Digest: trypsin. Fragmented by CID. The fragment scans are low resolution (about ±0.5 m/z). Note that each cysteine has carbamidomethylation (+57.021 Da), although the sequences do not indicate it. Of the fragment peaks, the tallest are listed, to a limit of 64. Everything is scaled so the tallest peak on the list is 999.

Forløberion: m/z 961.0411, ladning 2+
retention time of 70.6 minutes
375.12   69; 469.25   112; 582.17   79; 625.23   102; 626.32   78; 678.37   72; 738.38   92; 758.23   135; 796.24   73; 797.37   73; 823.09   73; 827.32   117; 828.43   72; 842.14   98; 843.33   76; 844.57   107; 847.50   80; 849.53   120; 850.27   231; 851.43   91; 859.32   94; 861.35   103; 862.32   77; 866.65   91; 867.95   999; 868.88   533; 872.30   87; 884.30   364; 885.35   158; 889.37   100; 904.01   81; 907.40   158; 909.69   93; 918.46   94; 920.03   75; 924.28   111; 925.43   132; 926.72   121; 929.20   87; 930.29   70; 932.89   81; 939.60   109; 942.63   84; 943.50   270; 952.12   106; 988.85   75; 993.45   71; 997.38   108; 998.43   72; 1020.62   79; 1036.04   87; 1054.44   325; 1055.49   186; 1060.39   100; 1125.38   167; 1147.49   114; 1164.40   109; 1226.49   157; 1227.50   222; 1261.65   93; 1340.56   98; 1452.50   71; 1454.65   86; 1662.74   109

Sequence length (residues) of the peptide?
Number of residues: 18.

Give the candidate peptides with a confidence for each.
NLQLLLTAGIGSDHIDLK, secure

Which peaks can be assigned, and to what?
375.12: y3 | 469.25: b4 | 582.17: b5 | 625.23: y5 | 678.37: b6-NH3 | 796.24: b7 | 827.32: y7 | 828.43: y7 M+1 | 847.50: y16^2 | 849.53: b8-H2O | 850.27: b8-NH3 | 851.43: b8-NH3 M+1 | 884.30: y8 | 885.35: y8 M+1 | 904.01: y17^2 | 907.40: b9-NH3 | 924.28: b9 | 952.12: precursor-H2O^2 | 997.38: y9 | 998.43: y9 M+1 | 1020.62: b10-NH3 | 1054.44: y10 | 1055.49: y10 M+1 | 1125.38: y11 | 1226.49: y12